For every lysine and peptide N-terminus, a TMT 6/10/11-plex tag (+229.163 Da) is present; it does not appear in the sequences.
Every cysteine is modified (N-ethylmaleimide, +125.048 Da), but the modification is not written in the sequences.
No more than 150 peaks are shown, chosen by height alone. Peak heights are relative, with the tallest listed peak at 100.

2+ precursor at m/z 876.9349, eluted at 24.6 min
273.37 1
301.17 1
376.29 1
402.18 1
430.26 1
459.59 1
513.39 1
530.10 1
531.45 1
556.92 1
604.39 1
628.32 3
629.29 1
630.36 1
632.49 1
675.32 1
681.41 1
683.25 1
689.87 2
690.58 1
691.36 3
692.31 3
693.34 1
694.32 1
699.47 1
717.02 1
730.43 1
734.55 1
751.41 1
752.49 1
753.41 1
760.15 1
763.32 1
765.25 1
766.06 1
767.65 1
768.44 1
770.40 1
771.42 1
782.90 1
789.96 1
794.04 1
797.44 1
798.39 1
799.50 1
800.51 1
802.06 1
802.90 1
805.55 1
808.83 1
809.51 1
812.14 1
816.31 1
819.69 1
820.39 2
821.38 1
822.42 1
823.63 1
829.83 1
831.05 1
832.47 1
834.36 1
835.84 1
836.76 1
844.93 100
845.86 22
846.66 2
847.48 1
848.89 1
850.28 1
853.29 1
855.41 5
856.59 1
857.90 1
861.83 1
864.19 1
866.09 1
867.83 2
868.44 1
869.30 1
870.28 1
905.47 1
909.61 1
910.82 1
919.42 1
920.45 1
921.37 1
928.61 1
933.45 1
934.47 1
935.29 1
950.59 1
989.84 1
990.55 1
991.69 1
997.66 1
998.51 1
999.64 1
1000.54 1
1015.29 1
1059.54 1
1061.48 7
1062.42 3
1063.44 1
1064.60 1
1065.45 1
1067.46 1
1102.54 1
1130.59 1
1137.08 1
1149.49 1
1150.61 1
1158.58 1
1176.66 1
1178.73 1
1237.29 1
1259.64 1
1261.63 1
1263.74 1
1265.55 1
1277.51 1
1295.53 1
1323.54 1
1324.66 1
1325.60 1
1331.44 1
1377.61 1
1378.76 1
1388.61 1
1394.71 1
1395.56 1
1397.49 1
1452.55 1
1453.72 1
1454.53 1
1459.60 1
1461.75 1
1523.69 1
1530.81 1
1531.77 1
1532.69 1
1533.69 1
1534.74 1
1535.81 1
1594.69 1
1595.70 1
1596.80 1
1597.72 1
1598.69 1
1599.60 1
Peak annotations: 1061.48 (y7+), 692.31 (b4+), 691.36 (y3+), 693.34 (b4+ isotope)
Top hit: AEM[+15.9949]DAAVESCK
Est. probability: 90%
Chemical formula: C67[13C]8H123N15[15N]2O26S2
Calculated monoisotopic mass: 1751.8476 Da
Mass error: +4.4 ppm
Protein: Methylmalonate-semialdehyde/malonate-semialdehyde dehydrogenase [acylating], mitochondrial (Aldh6a1, Q9EQ20)
Protein positions: 77-87
Taxon: Mus musculus

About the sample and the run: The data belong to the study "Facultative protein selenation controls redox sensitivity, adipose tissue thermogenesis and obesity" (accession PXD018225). organism=Mus musculus. Digestion enzyme: trypsin. Instrument: LTQ Orbitrap Velos; fragmentation: CID. Expect fragment mass errors of up to 0.5 m/z.